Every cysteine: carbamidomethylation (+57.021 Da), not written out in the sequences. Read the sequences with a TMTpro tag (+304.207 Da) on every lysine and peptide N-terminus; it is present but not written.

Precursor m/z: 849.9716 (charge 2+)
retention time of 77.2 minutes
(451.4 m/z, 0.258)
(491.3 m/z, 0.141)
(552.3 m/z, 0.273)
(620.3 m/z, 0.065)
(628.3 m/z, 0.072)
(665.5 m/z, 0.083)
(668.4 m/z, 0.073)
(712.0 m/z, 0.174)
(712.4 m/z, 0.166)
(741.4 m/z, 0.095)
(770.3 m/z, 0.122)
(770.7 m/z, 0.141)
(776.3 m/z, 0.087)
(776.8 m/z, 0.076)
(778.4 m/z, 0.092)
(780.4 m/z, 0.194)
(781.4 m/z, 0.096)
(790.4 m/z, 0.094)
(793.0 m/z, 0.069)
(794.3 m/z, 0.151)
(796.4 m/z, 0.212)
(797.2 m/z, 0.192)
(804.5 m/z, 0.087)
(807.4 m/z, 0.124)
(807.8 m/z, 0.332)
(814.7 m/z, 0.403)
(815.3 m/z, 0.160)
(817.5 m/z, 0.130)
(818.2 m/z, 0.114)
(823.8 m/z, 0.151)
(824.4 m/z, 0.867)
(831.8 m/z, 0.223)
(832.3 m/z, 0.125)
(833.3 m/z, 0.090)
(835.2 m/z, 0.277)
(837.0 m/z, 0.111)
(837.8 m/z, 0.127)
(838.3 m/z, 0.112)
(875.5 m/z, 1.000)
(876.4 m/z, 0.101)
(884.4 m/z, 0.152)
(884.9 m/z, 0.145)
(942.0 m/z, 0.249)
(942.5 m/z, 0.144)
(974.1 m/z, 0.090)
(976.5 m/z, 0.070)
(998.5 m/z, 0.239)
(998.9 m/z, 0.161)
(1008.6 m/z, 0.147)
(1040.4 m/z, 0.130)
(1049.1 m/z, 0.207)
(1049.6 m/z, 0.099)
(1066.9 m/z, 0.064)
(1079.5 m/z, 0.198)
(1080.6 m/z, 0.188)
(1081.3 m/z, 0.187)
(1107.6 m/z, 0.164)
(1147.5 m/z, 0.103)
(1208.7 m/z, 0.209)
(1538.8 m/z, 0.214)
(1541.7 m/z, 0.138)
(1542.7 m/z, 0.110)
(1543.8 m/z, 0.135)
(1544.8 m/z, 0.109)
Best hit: WEGFPPETK
P(correct): 0.99
Precursor error: +0.7 ppm
Bond coverage: 6 of 8
Observed mass: 1697.929 Da
Stretches of unproven order: G3-F4, P6-E7
Assigned peaks:
y5 875.5
b4 824.4
y2 552.3
y1 451.4
a4 796.4
y8 1208.7
y7 1079.5
b1 491.3
b7 1147.5
y5 13C 876.4
y4 778.4
b2 620.3

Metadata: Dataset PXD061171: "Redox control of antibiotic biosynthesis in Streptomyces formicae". Origin (species): Streptomyces formicae. Sample conditions: material: whole-cell biomass; medium: SFM agar; time: 5 days growth. The protein sample was treated with trypsin for digestion. Fragmentation was carried out by CID, with Orbitrap Eclipse as the instrument. Fragment m/z values are accurate only to about 0.5.